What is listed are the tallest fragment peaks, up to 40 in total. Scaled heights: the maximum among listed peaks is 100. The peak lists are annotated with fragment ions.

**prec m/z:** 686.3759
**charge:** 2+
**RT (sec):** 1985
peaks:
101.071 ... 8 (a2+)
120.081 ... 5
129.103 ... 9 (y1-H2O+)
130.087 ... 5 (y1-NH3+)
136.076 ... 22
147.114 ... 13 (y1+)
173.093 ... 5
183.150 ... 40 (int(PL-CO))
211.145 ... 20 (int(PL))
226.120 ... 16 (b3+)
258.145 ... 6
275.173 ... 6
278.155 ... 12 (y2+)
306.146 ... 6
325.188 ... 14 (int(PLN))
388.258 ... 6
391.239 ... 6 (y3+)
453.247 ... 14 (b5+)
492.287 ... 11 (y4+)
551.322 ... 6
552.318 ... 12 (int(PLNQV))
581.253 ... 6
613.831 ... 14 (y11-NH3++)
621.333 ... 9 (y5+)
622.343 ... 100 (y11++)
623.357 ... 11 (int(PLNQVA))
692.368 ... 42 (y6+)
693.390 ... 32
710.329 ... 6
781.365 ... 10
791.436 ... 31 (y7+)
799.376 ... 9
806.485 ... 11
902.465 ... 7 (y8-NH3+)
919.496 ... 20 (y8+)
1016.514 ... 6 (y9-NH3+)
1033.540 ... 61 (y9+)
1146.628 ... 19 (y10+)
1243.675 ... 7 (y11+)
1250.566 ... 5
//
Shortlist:
  GAPLNQVAETLMK (confidence 0.90)
Mods: none | Molecular formula: C59H102N16O19S | Precursor error: +10.5 ppm | Intensity explained: 78% | Source protein: tRNA nucleotidyltransferase (CCA-adding enzyme) (SAMN02745219_01993, A0A1M6HEQ0) | Neutral mass: 1370.737 Da

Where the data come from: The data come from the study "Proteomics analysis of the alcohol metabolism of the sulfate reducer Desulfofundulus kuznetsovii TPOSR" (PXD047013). The sample was obtained from Desulfofundulus sp. TPOSR. Recorded for this sample: strain: TPOSR (DSM 110707); genome: GCF_011393055.1; material: cells; treatment: lactate (20 mM) as electron donor; time: mid-exponential phase. Protease: trypsin. The fragmentation method was HCD, and the measurements were made on Orbitrap Exploris 480.